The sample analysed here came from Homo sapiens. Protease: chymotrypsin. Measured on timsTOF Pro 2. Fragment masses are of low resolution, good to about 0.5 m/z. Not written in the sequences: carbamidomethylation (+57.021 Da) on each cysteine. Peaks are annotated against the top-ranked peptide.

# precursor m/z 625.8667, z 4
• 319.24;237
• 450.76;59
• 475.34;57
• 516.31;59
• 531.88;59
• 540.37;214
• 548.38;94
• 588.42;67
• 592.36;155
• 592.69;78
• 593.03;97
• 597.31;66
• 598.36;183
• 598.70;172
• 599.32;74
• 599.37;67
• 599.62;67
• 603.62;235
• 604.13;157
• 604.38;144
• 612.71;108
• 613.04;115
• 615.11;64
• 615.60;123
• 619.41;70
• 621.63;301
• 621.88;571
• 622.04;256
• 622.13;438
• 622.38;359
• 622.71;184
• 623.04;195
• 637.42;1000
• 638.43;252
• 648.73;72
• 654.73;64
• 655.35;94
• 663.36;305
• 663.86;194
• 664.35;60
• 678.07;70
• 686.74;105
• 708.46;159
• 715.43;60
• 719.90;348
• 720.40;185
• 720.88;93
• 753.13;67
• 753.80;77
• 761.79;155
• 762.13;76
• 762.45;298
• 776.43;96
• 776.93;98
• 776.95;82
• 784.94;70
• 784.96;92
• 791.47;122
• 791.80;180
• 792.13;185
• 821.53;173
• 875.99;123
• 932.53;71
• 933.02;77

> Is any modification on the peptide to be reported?
No, nothing to report.

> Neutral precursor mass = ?
Mass (neutral) 2499.438 Da, computed as (m/z − 1.00728) × 4.

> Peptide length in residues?
A total of 22 residues.

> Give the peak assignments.
540.37 is y5, 637.42 is y6 +P, 319.24 is y6^2, 708.46 is y7 +A, 821.53 is y8 +L, 475.34 is y9^2 +K, 531.88 is y10^2 +I, 588.42 is y11^2 +I, 791.80 is y21^3, 663.36 is b11^2, 719.90 is b12^2 +I, 776.43 is b13^2 +I, 622.38 is b16^3 +KLA, 619.41 is y6-H2O, 621.63 is parent-H2O^4, 638.43 is y6 iso1

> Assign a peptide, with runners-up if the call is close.
KDIIRQPSEEEIIKLAPPPKKA, high

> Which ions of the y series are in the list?
y5, y6, y7, y8, y9, y10, y11 and y21.

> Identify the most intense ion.
m/z 637.42 corresponds to y6, i.e. the last 6 residues (PPPKKA), charge 1+.

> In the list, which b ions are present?
b11, b12, b13 and b16.